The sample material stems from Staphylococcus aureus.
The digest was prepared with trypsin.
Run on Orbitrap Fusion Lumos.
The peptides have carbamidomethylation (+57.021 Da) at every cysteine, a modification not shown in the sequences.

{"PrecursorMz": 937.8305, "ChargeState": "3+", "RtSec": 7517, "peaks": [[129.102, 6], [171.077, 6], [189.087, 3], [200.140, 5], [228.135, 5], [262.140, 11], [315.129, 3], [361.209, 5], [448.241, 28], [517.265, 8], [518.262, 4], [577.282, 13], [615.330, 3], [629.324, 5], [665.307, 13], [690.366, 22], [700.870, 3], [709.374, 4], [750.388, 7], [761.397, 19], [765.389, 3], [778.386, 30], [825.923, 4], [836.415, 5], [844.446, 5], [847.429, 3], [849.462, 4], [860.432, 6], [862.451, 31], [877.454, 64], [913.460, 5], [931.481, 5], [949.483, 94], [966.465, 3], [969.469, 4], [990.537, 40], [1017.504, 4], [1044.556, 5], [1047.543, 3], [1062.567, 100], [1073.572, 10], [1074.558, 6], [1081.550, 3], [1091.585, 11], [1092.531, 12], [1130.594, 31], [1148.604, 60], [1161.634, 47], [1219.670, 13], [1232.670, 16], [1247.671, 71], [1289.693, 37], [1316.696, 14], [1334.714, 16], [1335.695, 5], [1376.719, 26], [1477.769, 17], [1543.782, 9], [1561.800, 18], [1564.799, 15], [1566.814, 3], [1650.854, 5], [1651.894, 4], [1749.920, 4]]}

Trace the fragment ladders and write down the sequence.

The precursor is at m/z 937.8305, its charge is 3+, and its neutral mass is 2810.470 Da.

The y series is read from the C-terminus and starts from water plus a proton (19.018):
y2 262.140: +243.122 = a mass that would fit D + K, or R + S
y3 361.209: +99.069 = V
y4 448.241: +87.032 = S
y5 577.282: +129.041 = E
y6 690.366: +113.084 = L/I
y7 761.397: +71.031 = A
y8 862.451: +101.054 = T
y9 949.483: +87.032 = S
y10 1062.567: +113.084 = L/I
y11 1161.634: +99.067 = V
y12 1232.670: +71.036 = A
y13 1289.693: +57.023 = G
y14 1376.719: +87.026 = S
y15 1477.769: +101.050 = T
y16 1564.799: +87.030 = S
Step from the final y ion to the whole peptide (MH+): 1246.68 = a stretch of undetermined residues

From a start of one proton (1.007), the b ions read from the N-terminal end:
b 665.307: +664.300 = a stretch of undetermined residues
b 778.386: +113.079 = L/I
b 877.454: +99.068 = V
b 990.537: +113.083 = L/I
b 1091.585: +101.048 = T
b 1148.604: +57.019 = G
b 1247.671: +99.067 = V
b 1334.714: +87.043 = S
b 1650.854: +316.140 = a mass that would fit C(+57.02) + R
b 1749.920: +99.066 = V

That gives [664.300]LVLTGVSTSGAVLSTALESV[243.122]; these steps do not settle the rest. Mass does not tell L from I, so L stands for either.

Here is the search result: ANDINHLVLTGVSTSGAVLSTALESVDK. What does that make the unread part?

- ANDINH: calculated 664.293, observed 664.300
- DK: calculated 243.122, observed 243.122
Peptide mass: 2810.466 Da (calculated).

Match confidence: firm, 99%
Fragment matches:
y10 1062.567
y9 949.483
b12 1247.671
b8 877.454
b11 1148.604
y11 1161.634
b9 990.537
y13 1289.693
b11-H2O 1130.594
y8 862.451
b7 778.386
y4 448.241
y14 1376.719
y6 690.366
y7 761.397
b16-H2O 1561.800
y15 1477.769
y12 1232.670
b13 1334.714
y16 1564.799
b13-H2O 1316.696
y5 577.282
b6 665.307
b10 1091.585
y2 262.140
b10-H2O 1073.572
a7 750.388
internal ST-H2O 171.077
b10-NH3 1074.558
y1-H2O 129.102
b8-NH3 860.432
y3 361.209
y9-H2O 931.481
y10-H2O 1044.556
internal IN 228.135
b17 1650.854
internal IN-CO 200.140
y8-H2O 844.446
b17(2+) 825.923
b14-H2O(2+) 709.374
a8 849.462
b18 1749.920
b12-H2O(2+) 615.330
internal ST 189.087